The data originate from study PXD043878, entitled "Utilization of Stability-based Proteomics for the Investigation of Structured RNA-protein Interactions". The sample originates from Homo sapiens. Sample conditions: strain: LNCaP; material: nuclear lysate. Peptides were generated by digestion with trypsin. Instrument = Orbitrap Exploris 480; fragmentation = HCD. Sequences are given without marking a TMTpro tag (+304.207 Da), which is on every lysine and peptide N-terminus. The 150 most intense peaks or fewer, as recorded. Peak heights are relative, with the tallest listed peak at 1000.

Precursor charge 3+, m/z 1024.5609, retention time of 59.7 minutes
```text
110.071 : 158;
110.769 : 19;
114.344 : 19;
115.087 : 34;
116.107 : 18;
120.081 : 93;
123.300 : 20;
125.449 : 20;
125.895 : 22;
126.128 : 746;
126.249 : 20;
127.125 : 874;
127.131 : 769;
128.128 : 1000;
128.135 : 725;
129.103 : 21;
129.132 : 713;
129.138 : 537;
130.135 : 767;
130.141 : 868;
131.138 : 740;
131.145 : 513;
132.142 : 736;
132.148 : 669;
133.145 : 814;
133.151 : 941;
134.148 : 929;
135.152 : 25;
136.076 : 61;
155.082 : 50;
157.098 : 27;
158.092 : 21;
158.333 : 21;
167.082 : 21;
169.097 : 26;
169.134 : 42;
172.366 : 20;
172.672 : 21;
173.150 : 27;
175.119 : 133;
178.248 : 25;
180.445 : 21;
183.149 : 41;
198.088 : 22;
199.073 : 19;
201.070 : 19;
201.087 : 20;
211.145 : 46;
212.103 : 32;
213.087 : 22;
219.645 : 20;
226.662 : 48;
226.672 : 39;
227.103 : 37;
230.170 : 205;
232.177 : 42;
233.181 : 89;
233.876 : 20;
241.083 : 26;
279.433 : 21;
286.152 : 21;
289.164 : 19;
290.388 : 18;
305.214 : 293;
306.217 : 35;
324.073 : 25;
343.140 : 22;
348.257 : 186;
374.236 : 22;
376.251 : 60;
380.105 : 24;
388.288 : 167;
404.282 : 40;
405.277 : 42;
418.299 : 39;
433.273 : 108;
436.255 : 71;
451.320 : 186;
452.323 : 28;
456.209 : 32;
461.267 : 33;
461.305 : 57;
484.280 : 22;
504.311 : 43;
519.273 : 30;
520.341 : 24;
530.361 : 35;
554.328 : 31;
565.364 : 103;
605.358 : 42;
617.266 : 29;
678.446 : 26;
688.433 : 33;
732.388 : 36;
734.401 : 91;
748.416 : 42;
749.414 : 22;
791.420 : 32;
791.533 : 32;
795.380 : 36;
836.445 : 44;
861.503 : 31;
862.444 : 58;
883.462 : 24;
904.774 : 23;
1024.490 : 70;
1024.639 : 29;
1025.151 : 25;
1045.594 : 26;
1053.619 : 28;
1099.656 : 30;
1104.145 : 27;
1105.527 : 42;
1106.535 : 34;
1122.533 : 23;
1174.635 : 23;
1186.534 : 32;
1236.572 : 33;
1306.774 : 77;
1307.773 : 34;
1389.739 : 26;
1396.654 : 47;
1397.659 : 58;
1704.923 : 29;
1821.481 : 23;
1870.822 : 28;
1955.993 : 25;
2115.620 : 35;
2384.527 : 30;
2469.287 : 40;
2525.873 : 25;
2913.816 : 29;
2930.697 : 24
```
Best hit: QATEGPCNMPKPGVFDLINK 99%
Theoretical neutral mass: 3070.6765 Da | Precursor error: -5.1 ppm | Intensity explained: 79% | Residues the ladder does not order: P6-N8, P10-K11, P12-V14, F15-D16
Explained peaks: reporter ion (128.128) | reporter ion (133.151) | reporter ion (134.148) | reporter ion (127.125) | reporter ion (130.141) | reporter ion (133.145) | reporter ion (127.131) | reporter ion (130.135) | reporter ion (126.128) | reporter ion (131.138) | reporter ion (132.142) | reporter ion (128.135) | reporter ion (129.132) | reporter ion (132.148) | reporter ion (129.138) | reporter ion (131.145) | tag ion (305.214) | y1 (451.320) | b1 (433.273) | y2 (565.364) | imm. F (120.081) | b4 (734.401) | y9 (1306.774) | b2 (504.311) | b8 (1105.527) | b3 (605.358) | a1 (405.277) | tag ion isotope (306.217) | y9 isotope (1307.773) | b8 isotope (1106.535) | b9 (1236.572) | y4 (791.533) | b5 (791.420) | y1 isotope (452.323) | y6 (1053.619) | y3 (678.446) | reporter ion (135.152) | b11²⁺ (883.462)